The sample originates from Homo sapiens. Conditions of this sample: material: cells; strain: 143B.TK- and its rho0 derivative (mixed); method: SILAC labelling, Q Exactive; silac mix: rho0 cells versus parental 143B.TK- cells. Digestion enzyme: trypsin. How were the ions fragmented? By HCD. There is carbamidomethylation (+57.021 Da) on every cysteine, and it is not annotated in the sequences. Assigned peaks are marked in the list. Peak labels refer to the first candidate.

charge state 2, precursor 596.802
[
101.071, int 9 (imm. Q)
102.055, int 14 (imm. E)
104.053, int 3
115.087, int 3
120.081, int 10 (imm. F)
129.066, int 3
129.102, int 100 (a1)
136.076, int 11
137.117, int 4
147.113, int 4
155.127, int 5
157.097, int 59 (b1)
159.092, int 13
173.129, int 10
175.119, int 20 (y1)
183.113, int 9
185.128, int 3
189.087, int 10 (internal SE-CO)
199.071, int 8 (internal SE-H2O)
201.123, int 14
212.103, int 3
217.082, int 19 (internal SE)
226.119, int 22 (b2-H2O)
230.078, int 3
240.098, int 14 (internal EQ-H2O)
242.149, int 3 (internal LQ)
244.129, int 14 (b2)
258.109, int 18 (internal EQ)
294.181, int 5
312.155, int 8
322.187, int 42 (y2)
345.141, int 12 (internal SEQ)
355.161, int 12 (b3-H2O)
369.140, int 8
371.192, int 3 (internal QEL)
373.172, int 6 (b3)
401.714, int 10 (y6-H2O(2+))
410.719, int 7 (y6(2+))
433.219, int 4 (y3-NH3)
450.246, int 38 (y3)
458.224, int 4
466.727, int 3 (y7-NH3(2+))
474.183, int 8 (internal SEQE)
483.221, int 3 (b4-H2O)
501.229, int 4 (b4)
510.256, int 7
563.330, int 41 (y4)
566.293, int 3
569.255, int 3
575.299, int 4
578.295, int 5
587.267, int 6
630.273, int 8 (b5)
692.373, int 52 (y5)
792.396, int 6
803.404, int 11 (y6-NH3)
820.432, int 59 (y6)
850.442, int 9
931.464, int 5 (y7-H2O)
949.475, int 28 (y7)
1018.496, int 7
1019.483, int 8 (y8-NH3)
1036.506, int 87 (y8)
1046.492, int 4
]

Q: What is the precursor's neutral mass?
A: 1191.589 Da, from (m/z − 1.00728) × 2.

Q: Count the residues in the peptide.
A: Residue count: 9.

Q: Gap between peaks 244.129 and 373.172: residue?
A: Peak-to-peak difference 129.043; matches glutamate (E), residue mass 129.043.

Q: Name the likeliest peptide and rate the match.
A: [Carbamyl]-LSEQELQFR, probability 0.99